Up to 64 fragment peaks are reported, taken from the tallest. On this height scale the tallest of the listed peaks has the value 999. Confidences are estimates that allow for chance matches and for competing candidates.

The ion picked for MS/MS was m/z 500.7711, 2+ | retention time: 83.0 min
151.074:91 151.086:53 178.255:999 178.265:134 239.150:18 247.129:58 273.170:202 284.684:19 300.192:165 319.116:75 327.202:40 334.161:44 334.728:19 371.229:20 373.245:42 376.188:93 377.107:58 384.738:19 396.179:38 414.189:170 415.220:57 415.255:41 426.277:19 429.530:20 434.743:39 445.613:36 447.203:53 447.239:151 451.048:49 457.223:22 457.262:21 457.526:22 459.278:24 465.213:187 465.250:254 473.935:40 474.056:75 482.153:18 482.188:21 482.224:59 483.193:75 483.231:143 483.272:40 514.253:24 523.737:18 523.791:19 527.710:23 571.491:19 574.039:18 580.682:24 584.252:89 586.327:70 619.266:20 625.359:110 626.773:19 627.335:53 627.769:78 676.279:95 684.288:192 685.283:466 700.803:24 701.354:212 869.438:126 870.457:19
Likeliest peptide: VEFPLDPAL
P(correct): 99%
Other candidates: n/a
Mods: none
Chemical formula: C48H73N9O14
Precursor error: -0.1 ppm
Explained intensity: 15%
Bonds covered: 4 of 8
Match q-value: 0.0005
Source protein: Pre-mRNA-splicing factor ATP-dependent RNA helicase PRP16 (DHX38, Q92620)
Organism: Homo sapiens
Order not shown by the fragments: V1-F3, P4-L5, P7-A8
Peak annotations: 701.354: b6 | 300.192: y3 | 869.438: b8 | 625.359: y6 | 376.188: b3 | 586.327: b5 | 415.220: y4

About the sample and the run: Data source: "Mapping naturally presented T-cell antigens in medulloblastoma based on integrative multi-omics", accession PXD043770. Sample organism: Homo sapiens. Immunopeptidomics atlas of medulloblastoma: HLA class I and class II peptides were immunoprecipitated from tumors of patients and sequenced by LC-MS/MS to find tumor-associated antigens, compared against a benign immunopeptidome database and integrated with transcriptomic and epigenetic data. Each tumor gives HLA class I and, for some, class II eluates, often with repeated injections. The sample: material: brain tumor tissue; clinical group: medulloblastoma; extract: HLA class I immunoprecipitation (W6/32). The peptides under study were measured in the absence of a protease digestion step. Data were collected with CID fragmentation on Orbitrap Fusion Lumos.